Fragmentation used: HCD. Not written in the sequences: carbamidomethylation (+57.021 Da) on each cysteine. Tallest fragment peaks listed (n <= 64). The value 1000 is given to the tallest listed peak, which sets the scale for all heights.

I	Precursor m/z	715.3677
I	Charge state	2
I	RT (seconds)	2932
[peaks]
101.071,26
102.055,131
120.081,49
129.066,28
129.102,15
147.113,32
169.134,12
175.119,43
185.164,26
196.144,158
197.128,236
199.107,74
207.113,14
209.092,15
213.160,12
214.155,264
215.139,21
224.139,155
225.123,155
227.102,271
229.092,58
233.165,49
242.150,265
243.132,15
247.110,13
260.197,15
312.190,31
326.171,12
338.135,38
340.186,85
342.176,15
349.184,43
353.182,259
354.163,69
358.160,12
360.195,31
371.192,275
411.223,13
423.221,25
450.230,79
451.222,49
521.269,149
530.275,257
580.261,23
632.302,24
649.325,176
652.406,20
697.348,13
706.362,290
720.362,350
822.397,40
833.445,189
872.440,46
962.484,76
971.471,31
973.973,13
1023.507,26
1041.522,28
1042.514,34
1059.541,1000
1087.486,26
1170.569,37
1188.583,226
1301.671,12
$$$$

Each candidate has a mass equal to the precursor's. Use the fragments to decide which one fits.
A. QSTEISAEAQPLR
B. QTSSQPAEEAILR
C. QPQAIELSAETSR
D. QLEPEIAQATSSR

QLEPEIAQATSSR, labeled D. b and y ions matched in the spectrum: 2 for A, 2 for B, 2 for C and 14 for D.

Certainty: 0.99
Peak annotations:
* 101.07 = a_1
* 102.06 = immonium E
* 175.12 = y_1
* 199.11 = int. EP-CO
* 209.09 = int. EP-H2O
* 214.16 = a_2
* 215.14 = int. LE-CO
* 224.14 = b_2-H2O
* 225.12 = b_2-NH3
* 227.10 = int. EP
* 242.15 = b_2
* 243.13 = int. LE
* 340.19 = int. LEP
* 349.18 = y_3
* 353.18 = b_3-H2O
* 354.16 = b_3-NH3
* 371.19 = b_3
* 411.22 = int. PEIA
* 450.23 = y_4
* 451.22 = b_4-NH3
* 521.27 = y_5
* 530.28 = y_10²⁺
* 580.26 = b_5-NH3
* 632.30 = y_6-NH3
* 649.33 = y_6
* 706.36 = precursor-H2O²⁺
* 720.36 = y_7
* 833.45 = y_8
* 962.48 = y_9
* 1041.52 = y_10-H2O
* 1042.51 = y_10-NH3
* 1059.54 = y_10
* 1170.57 = y_11-H2O
* 1188.58 = y_11
* 1301.67 = y_12